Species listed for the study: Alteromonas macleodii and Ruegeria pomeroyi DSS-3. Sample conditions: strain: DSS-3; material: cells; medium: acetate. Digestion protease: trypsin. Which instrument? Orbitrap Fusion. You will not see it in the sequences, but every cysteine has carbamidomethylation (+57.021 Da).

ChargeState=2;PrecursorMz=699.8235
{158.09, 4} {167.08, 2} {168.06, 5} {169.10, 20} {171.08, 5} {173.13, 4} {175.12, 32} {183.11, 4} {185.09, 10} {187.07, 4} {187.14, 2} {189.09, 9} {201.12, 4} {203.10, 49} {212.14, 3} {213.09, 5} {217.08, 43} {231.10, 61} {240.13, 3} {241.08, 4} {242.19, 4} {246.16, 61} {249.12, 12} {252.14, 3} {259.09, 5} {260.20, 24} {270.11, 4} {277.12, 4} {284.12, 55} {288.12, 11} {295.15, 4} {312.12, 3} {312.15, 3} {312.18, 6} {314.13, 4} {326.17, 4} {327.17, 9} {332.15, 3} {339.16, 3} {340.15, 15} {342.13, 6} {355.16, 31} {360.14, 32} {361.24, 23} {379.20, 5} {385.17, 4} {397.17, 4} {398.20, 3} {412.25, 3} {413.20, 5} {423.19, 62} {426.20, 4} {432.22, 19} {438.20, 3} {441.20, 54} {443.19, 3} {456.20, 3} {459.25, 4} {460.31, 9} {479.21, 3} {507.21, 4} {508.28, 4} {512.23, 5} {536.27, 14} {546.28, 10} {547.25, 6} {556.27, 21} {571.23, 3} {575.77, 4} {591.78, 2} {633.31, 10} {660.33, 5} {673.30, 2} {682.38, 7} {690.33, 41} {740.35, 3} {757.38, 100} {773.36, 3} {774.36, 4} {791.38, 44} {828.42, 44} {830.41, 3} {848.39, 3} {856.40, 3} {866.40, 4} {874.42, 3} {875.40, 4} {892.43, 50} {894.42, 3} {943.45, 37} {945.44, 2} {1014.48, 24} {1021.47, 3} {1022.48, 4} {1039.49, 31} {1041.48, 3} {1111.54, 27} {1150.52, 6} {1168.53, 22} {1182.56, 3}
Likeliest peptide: TDAPADAPLDADAR
Estimated confidence: 90%
Lower-ranked matches: none found
Monoisotopic mass: 1397.6423 Da | Precursor error: -7.0 ppm | Bonds covered: 11 of 13 | Protein: DUF1989 domain-containing protein (SPO0365, Q5LXE3) | Location: 2-15 | Observed mass: 1397.632 Da | Stretches of unproven order: T1-D2, A11-D12
Fragment assignments: y1 175.12, y2 246.16, y4 432.22, y5 547.25, y6 660.33, y7 757.38, y7++ 379.20, y8 828.42, y9 943.45, y10 1014.48, y11 1111.54, y11++ 556.27, y12++ 591.78, b2 217.08, b3 288.12, b4 385.17, b5 456.20, b6 571.23, y1-NH3 158.09, y7-NH3 740.35, b3-H2O 270.11, b5-H2O 438.20, a2 189.09, internal APA 240.13, internal DAP 284.12, internal PLD 326.17, internal DAPA 355.16, internal PLDAD 512.23
Probably co-isolated: TEEFTTGSSFHR (2+), giving b2 231.10, y2 312.18, b3 360.14, y3 459.25, b4 507.21, y4 546.28, y5 633.31, y6 690.33, y7 791.38, y8 892.43, y9 1039.49, y10 1168.53